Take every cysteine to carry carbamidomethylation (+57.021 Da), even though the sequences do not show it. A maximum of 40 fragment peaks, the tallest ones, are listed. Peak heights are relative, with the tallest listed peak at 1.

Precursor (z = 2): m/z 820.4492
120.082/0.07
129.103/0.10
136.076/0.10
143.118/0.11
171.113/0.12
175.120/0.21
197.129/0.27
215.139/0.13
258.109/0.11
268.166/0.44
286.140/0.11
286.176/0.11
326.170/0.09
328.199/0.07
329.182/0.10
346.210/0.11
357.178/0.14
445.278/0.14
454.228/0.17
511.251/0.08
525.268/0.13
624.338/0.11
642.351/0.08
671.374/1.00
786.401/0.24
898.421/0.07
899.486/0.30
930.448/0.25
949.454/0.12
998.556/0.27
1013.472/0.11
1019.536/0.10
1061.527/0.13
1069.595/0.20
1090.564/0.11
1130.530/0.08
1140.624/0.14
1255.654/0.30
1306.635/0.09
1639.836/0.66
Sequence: LTAVDAAVLDPEVQAK (99%)
Modifications: none
Calculated monoisotopic mass: 1638.8829 Da
Error: +0.6 ppm
Matched intensity: 70%
Cleavages seen: 11 of 15
Source protein: Transcriptional regulator (SRIMR7_19790, A0ABY3Z3Q5)
Location: 206-221
Organism: Streptomyces rimosus
Observed mass: 1638.884 Da
Termini: one end was not made by the enzyme
Assignments: 129.103 -> y1-18, 143.118 -> int AV-28, 171.113 -> int AV, 197.129 -> b2-18, 215.139 -> b2, 258.109 -> int DAA, 268.166 -> b3-18, 286.140 -> int AVD, 286.176 -> b3, 326.170 -> int LDP, 328.199 -> y3-18, 329.182 -> y3-17, 346.210 -> y3, 357.178 -> int EVQ, 445.278 -> y4, 454.228 -> int PEVQ, 525.268 -> int PEVQA, 624.338 -> b7-18, 642.351 -> b7, 671.374 -> y6, 786.401 -> y7, 899.486 -> y8, 998.556 -> y9, 1069.595 -> y10, 1140.624 -> y11, 1255.654 -> y12

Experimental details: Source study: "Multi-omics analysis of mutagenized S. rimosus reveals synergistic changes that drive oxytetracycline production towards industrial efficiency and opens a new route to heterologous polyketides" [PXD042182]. In terms of species, the sample is from Streptomyces rimosus subsp. rimosus. The sample: material: cells. The proteins had been digested by trypsin. The experiment used Q Exactive HF as its mass spectrometer. Fragment m/z values are singly charged equivalents where a charge could be assigned, and as recorded otherwise.